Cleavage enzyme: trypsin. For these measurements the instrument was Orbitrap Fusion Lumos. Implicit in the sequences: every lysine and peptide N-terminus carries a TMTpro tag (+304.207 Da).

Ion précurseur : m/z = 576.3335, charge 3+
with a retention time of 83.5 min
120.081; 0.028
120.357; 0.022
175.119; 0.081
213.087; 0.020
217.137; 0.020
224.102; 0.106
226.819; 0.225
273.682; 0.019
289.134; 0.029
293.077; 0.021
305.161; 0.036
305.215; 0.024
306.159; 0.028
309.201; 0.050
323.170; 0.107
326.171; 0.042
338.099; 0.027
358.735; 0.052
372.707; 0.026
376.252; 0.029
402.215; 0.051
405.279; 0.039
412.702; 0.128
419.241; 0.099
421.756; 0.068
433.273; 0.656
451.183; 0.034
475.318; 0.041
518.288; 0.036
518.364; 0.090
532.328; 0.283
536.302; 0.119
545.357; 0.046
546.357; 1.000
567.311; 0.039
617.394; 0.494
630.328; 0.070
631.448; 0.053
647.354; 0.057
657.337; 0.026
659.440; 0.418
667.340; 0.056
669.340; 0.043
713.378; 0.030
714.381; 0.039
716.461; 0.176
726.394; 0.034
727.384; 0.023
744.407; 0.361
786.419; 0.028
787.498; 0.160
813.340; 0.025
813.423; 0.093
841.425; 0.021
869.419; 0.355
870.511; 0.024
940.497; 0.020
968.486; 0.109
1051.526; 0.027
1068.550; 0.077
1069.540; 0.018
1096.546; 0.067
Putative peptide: QLIQVN[Ammonia-loss]PDILMR
How sure: fair, 70%
Precursor neutral mass: 1725.979 Da
Peak assignments: 546.357 (b2); 433.273 (b1); 659.440 (b3); 744.407 (y6); 532.328 (y4); 787.498 (b4); 412.702 (y7-17^2+); 419.241 (y3); 518.364 (a2); 175.119 (y1); 1068.550 (y9); 630.328 (y5-17); 647.354 (y5); 631.448 (a3); 402.215 (y3-17); 326.171 (PDI internal); 405.279 (a1); 726.394 (y6-18); 289.134 (y2-17); 306.159 (y2); 1051.526 (y9-17); 372.707 (y6^2+); 305.215 (intact tag); 727.384 (y6-17); 841.425 (y7); 940.497 (y8); 213.087 (PD internal)